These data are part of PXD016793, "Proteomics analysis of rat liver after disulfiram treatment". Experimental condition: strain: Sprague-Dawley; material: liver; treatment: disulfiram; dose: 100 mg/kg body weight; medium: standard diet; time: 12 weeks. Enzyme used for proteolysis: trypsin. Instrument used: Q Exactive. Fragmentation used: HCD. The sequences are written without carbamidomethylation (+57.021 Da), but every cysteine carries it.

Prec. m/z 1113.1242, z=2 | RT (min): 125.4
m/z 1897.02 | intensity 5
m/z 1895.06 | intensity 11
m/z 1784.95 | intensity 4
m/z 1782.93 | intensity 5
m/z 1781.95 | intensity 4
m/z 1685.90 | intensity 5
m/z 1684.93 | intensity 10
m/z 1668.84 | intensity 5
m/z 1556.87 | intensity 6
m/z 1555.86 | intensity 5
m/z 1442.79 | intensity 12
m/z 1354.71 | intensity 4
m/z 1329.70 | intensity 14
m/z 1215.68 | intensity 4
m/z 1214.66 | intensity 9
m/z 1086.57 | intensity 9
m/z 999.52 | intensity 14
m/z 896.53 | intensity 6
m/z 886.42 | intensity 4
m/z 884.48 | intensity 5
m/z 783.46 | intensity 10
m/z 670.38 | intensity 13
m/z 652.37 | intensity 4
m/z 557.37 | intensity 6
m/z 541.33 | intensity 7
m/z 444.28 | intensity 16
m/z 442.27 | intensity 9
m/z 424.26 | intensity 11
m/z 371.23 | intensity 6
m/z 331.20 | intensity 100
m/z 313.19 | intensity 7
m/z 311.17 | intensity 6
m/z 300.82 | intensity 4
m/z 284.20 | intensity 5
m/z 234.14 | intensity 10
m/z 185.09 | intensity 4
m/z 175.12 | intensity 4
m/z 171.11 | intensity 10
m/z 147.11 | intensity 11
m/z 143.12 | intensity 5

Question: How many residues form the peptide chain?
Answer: It has 21 residues.

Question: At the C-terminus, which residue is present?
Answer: K, lysine.

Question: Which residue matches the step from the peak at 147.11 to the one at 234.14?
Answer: Between the peaks lies a gap of 87.03, matching serine (S), for which the residue mass is 87.03.

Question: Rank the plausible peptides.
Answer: AVLSAVELLDKSNQAELLPSK
Match confidence: confident

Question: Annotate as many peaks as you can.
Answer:
a2	143.12
y1	147.11
b2	171.11
internal PS	185.09
y2	234.14
b3	284.20
y3-H2O	313.19
y3	331.20
b4	371.23
b5-H2O	424.26
b5	442.27
y4	444.28
b6	541.33
y5	557.37
b7-H2O	652.37
b7	670.38
b8	783.46
b9	896.53
y10	1086.57
y11	1214.66
y12	1329.70
y13	1442.79
y14	1555.86
y14 iso1	1556.87
y15	1684.93
b17	1781.95
b18	1895.06

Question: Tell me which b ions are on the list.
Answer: b2, b3, b4, b5, b6, b7, b8, b9, b17 and b18.